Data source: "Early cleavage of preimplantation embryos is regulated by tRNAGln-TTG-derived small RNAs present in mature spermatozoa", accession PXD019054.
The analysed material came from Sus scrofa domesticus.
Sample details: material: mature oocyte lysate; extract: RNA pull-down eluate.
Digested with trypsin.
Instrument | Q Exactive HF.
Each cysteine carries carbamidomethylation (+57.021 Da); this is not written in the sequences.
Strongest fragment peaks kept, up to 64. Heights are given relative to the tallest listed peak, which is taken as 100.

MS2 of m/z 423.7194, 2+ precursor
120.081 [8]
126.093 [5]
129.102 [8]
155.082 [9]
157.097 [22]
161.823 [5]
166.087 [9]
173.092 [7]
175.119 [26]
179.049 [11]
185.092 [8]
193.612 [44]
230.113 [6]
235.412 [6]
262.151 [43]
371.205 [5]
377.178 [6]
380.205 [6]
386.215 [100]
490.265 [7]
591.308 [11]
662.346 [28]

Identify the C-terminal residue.
R, that is, arginine.

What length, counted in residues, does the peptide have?
Peptide length = 8 residues.

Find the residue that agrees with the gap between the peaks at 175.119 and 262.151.
The gap equals 87.032 and corresponds to serine (S), which has a residue mass of 87.032.

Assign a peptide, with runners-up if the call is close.
1. PGTESISR	0.98

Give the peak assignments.
262.151 y2
175.119 y1
591.308 y5
155.082 b2

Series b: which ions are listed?
b2.